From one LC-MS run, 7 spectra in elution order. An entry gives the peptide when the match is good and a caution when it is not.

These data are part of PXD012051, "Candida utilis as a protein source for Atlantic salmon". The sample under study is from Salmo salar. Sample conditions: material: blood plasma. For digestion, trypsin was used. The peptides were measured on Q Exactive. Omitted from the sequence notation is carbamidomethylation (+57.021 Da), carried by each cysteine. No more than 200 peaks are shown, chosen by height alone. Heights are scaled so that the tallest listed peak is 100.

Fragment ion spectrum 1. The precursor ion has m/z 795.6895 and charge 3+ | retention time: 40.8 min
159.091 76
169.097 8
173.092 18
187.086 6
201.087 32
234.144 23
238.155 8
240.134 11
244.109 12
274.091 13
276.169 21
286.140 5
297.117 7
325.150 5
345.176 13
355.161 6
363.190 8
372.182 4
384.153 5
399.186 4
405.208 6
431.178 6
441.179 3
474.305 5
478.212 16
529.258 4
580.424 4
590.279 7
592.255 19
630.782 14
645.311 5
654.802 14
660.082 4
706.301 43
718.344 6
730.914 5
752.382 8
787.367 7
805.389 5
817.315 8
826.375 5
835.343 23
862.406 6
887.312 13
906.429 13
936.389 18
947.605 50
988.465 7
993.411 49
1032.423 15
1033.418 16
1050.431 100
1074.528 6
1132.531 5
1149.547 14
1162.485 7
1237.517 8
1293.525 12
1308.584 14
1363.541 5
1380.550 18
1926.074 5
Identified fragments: 234.144 = y2; 363.190 = y3; 478.212 = y4; 592.255 = y5; 706.301 = y6; 835.343 = y7; 936.389 = y8; 993.411 = y9; 1050.431 = y10; 1293.525 = y12; 1380.550 = y13; 276.169 = b2; 405.208 = b3; 718.344 = b6; 805.389 = b7; 906.429 = b8; 1149.547 = b11; 345.176 = y3-H2O; 173.092 = y3-H2O(2+); 817.315 = y7-H2O; 1032.423 = y10-H2O; 1033.418 = y10-NH3; 1363.541 = y13-NH3; 787.367 = b7-H2O; 988.465 = b9-NH3; 1074.528 = b10-H2O; 1132.531 = b11-NH3; 244.109 = internal GW; 159.091 = immonium W
Potential peptides:
1. FKEGQQSTVSGWGGTENNDESK (confidence 75%)
2. something unlisted (confidence 25%)
Precursor neutral mass: 2384.047 Da

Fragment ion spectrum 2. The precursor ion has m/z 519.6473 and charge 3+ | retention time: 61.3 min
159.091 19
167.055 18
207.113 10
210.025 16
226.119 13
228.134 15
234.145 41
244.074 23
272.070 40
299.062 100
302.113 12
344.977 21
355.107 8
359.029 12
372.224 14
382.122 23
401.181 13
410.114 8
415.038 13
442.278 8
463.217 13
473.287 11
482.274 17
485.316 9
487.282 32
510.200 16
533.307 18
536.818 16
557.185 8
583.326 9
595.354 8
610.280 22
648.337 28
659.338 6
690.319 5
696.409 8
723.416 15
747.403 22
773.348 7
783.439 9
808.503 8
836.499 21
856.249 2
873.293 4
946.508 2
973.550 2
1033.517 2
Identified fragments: 372.224 = y3; 482.274 = b4; 595.354 = b5; 723.416 = b6; 836.499 = b7; 973.550 = b8; 487.282 = b8(2+); 536.818 = b9(2+); 808.503 = a7
Potential peptides:
1. RPLDIQLHVLPQK (confidence 99%)
Protein: Leucine-rich repeat-containing protein DDB_G0290503 isoform X1 (LOC106569441, A0ABM3CUI0)
Precursor neutral mass: 1555.920 Da
Specificity: one end was not made by the enzyme
Residues whose order the peaks leave open: R1-D4, P11-K13

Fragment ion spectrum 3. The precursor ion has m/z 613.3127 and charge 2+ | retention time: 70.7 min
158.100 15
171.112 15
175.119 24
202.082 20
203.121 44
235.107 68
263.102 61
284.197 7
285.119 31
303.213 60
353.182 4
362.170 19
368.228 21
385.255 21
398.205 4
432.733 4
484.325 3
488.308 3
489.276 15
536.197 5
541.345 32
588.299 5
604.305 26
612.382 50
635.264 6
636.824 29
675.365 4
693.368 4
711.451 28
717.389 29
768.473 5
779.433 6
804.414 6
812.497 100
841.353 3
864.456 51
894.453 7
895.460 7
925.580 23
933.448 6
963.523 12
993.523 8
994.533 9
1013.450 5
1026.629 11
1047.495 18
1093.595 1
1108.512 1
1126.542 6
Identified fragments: 175.119 = y1; 303.213 = y2; 489.276 = y4; 604.305 = y5; 717.389 = y6; 864.456 = y7; 432.733 = y7(2+); 963.523 = y8; 263.102 = b2; 362.170 = b3; 235.107 = a2
Potential peptides:
1. DFVFIDADKR (confidence 99%)
Precursor neutral mass: 1224.611 Da
Specificity: one end was not made by the enzyme
Residues whose order the peaks leave open: D1-F2, A7-D8

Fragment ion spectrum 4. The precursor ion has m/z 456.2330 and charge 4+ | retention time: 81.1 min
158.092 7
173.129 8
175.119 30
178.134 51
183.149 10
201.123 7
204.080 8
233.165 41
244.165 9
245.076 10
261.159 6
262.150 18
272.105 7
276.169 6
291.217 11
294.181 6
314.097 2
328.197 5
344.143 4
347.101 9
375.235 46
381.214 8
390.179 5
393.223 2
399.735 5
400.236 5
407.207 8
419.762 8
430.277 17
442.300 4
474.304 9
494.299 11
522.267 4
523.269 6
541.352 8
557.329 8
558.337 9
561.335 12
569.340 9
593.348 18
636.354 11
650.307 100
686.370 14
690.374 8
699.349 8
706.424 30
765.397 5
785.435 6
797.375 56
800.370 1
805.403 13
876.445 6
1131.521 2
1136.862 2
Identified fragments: 175.119 = y1; 262.150 = y2; 375.235 = y3; 474.304 = y4; 561.335 = y5; 690.374 = y6; 805.403 = y7; 876.445 = y8; 442.300 = b4; 557.329 = b5; 686.370 = b6; 785.435 = b7; 393.223 = b7(2+); 158.092 = y1-NH3; 344.143 = internal VDE; 347.101 = internal CAD; 558.337 = b5 iso1
Potential peptides:
1. KTLVDEVCADESVLSR at M+1 (confidence 99%)
Precursor neutral mass: 1820.903 Da (M+1 peak)
Residues whose order the peaks leave open: K1-V4

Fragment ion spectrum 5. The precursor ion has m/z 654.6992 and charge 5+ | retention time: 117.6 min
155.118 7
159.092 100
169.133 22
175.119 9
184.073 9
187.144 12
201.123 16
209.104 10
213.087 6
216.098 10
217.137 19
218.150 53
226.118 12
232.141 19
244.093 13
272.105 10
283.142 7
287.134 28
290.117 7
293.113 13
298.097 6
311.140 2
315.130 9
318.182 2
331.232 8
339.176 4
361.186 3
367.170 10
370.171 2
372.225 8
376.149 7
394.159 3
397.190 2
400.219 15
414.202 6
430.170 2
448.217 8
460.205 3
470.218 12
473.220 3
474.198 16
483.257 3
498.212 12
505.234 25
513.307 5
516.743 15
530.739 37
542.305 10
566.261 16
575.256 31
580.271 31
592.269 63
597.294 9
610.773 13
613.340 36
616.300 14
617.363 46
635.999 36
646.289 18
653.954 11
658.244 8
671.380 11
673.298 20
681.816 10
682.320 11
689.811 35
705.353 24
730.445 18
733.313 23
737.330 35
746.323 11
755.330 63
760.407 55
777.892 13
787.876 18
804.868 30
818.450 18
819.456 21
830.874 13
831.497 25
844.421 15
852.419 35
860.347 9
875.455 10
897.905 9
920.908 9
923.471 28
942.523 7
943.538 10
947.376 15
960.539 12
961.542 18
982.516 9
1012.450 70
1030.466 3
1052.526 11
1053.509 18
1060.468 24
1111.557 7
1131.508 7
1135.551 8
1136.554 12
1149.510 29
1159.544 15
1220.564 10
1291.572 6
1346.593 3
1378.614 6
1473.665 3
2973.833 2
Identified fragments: 175.119 = y1; 232.141 = y2; 361.186 = y3; 448.217 = y4; 505.234 = y5; 592.269 = y6; 705.353 = y7; 852.419 = y8; 1012.450 = y9; 1149.510 = y10; 575.256 = y10(2+); 1220.564 = y11; 610.773 = y11(2+); 1291.572 = y12; 646.289 = y12(2+); 1378.614 = y13; 689.811 = y13(2+); 460.205 = y13(3+); 755.330 = y14(2+); 804.868 = y15(2+); 897.905 = y16(2+); 947.376 = b8; 474.198 = b8(2+); 1060.468 = b9; 530.739 = b9(2+); 1159.544 = b10; 580.271 = b10(2+); 673.298 = b12(2+); 1473.665 = b13; 737.330 = b13(2+); 216.098 = y4-NH3(2+); 498.212 = y9-NH3(2+); 1131.508 = y10-H2O; 566.261 = y10-H2O(2+); 746.323 = y14-H2O(2+); 201.123 = internal LS; 209.104 = internal AH; 244.093 = internal DQ; 272.105 = internal MSA-H2O; 290.117 = internal MSA; 298.097 = internal HC; 315.130 = internal ADQ; 318.182 = internal GFL; 367.170 = internal SAAH; 430.170 = internal DQW; 159.092 = immonium W
Potential peptides:
1. MKHECGGFLVADQWVMSAAHCFLSGSEGR at M+2 (confidence 98%)
Protein: trypsin (LOC101448046, M4V2E4)
Precursor neutral mass: 3268.460 Da (M+2 peak)
Residues whose order the peaks leave open: M1-F8, A11-D12

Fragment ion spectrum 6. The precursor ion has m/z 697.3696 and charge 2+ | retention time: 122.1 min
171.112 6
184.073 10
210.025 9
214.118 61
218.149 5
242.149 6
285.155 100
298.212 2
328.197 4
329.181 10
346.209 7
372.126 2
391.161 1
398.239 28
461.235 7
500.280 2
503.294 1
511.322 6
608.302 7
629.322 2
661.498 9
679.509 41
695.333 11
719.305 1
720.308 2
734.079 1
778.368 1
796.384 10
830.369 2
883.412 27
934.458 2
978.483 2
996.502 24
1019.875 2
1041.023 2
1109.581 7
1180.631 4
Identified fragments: 218.149 = y2; 346.209 = y3; 461.235 = y4; 608.302 = y5; 695.333 = y6; 796.384 = y7; 883.412 = y8; 996.502 = y9; 1109.581 = y10; 214.118 = b2; 285.155 = b3; 398.239 = b4; 511.322 = b5; 328.197 = y3-H2O; 329.181 = y3-NH3; 778.368 = y7-H2O; 978.483 = y9-H2O; 171.112 = internal VA; 298.212 = internal AIL; 391.161 = internal FDQ
Potential peptides:
1. (carb)-AVAILSTSFDQAK (confidence 90%)
Protein: Apolipoprotein B-100 (LOC106571178, A0A1S3M854)
Precursor neutral mass: 1392.725 Da
Residues whose order the peaks leave open: A1-V2, A12-K13

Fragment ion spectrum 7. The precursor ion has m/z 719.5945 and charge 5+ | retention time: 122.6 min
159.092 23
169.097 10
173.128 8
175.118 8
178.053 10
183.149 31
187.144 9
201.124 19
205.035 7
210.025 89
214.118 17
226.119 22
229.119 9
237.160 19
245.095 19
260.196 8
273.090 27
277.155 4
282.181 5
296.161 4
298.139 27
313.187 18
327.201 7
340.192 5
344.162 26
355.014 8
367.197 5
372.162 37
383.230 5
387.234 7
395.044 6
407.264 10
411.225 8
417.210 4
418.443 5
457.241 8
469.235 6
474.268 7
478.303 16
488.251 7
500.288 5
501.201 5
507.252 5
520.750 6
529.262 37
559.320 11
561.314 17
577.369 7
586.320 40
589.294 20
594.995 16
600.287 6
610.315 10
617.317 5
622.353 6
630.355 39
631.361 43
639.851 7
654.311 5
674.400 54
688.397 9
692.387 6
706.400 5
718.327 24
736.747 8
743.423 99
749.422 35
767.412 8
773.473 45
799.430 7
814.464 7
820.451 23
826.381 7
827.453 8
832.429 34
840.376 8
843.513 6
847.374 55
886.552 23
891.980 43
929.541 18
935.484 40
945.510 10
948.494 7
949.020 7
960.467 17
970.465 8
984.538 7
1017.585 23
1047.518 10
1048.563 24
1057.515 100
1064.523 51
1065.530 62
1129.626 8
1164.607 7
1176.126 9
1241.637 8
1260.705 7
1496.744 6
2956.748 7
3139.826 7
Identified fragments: 474.268 = y4; 589.294 = y5; 847.374 = y7; 960.467 = y8; 1057.515 = y9; 529.262 = y9(2+); 1241.637 = y11; 561.314 = b5; 674.400 = b6; 773.473 = b7; 387.234 = b7(2+); 886.552 = b8; 1017.585 = b9; 1260.705 = b11; 743.423 = b13(2+); 827.453 = b15(2+); 891.980 = b16(2+); 594.995 = b16(3+); 736.747 = b20(3+); 201.124 = y2-NH3; 457.241 = y4-NH3; 520.750 = y9-NH3(2+); 500.288 = b9-H2O(2+); 622.353 = b11-NH3(2+); 214.118 = internal AAA; 282.181 = internal ALP; 298.139 = internal PAE; 313.187 = internal LAQ; 327.201 = internal LAAA; 411.225 = internal PAEL; 488.251 = internal LMKD; 610.315 = internal PAELAQ
Potential peptides:
1. RVAAYLVLMKDPQPAELAQLAAALPIEEDQQAK at M+3 (confidence 50%)
2. RVAAYLVLMKDPQPAELAQ(deam)LAAALPIEEDQQAK at M+2 (confidence 50%)
The 1 Da shift has two readings: isotope or deamidation.
Precursor neutral mass: 3592.936 Da (M+3 peak)